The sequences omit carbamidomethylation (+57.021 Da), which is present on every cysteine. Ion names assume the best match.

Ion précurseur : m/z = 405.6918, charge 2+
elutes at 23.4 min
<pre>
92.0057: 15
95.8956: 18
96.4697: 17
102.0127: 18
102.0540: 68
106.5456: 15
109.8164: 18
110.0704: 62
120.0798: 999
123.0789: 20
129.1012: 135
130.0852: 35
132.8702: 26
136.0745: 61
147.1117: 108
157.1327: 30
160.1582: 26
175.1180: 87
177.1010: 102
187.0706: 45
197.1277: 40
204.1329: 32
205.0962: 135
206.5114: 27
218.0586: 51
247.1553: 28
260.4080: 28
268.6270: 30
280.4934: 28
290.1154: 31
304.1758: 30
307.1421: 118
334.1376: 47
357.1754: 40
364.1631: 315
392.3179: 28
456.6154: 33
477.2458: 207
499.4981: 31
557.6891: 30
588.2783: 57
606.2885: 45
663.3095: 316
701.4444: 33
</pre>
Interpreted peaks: {"147.1117": "y1 +K", "307.1421": "y2 +C", "364.1631": "y3 +G", "477.2458": "y4 +I", "606.2885": "y5 +E", "663.3095": "y6 +G", "205.0962": "b2 +FG", "334.1376": "b3 +E", "129.1012": "y1-H2O", "130.0852": "y1-NH3", "290.1154": "y2-NH3", "588.2783": "y5-H2O", "177.1010": "a2", "187.0706": "internal GE", "218.0586": "internal GC", "357.1754": "internal GEIG", "102.0540": "E immonium", "120.0798": "F immonium"}
Top candidate: FGEIGCK
Posterior probability: 99%
PTMs: only the fixed ones; Chemical formula: C35H55N9O11S; Monoisotopic mass: 809.3742 Da; Precursor mass error: -6.3 ppm; Backbone bonds with an ion: 6 of 6; Protein match: Aromatic amino acid hydroxylase (Fjoh_1902, A5FIM7); Measured neutral mass: 809.369 Da; Stretches of unproven order: none

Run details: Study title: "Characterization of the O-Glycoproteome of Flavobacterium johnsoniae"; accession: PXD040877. The sample is from Flavobacterium johnsoniae UW101. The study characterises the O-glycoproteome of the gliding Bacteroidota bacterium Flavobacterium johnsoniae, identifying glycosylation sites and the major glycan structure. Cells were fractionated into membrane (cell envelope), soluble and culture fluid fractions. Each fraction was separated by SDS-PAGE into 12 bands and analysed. Sample conditions: strain: UW101; material: soluble fraction; extract: SDS-PAGE gel bands, trypsin digest. Digestion enzyme: trypsin. Data were collected on Orbitrap Fusion Lumos.